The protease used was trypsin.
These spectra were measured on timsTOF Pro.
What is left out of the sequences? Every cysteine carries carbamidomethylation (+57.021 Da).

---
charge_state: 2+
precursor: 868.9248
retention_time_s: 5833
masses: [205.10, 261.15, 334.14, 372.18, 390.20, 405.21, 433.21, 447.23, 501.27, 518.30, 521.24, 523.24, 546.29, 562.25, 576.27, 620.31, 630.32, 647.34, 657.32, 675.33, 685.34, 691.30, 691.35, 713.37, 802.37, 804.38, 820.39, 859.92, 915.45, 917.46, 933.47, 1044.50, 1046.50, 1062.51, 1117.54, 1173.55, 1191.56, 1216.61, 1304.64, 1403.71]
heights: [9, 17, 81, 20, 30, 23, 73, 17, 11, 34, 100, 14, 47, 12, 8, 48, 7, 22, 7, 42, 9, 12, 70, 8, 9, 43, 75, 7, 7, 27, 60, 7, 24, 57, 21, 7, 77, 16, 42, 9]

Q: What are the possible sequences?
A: GFEVLEELEAVMENK
Chance of being right: 99%

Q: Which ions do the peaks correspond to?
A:
* 261.15 = y2
* 390.20 = y3
* 521.24 = y4
* 620.31 = y5
* 691.35 = y6
* 820.39 = y7
* 933.47 = y8
* 1062.51 = y9
* 1191.56 = y10
* 1304.64 = y11
* 1403.71 = y12
* 205.10 = b2
* 334.14 = b3
* 433.21 = b4
* 546.29 = b5
* 675.33 = b6
* 804.38 = b7
* 917.46 = b8
* 1046.50 = b9
* 1117.54 = b10
* 1216.61 = b11
* 802.37 = y7-H2O
* 915.45 = y8-H2O
* 1044.50 = y9-H2O
* 1173.55 = y10-H2O
* 657.32 = b6-H2O
* 405.21 = a4
* 518.30 = a5
* 647.34 = a6
* 859.92 = prec-H2O²⁺

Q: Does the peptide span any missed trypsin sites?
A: There are none.

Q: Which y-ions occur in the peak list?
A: y2, y3, y4, y5, y6, y7, y8, y9, y10, y11 and y12.

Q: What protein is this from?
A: Poly [ADP-ribose] polymerase (EDS130_LOCUS13543, A0A814EN69, Adineta ricciae), residues 263 to 277 (other genes whose proteins hold it: 2).

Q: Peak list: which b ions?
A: b2, b3, b4, b5, b6, b7, b8, b9, b10 and b11.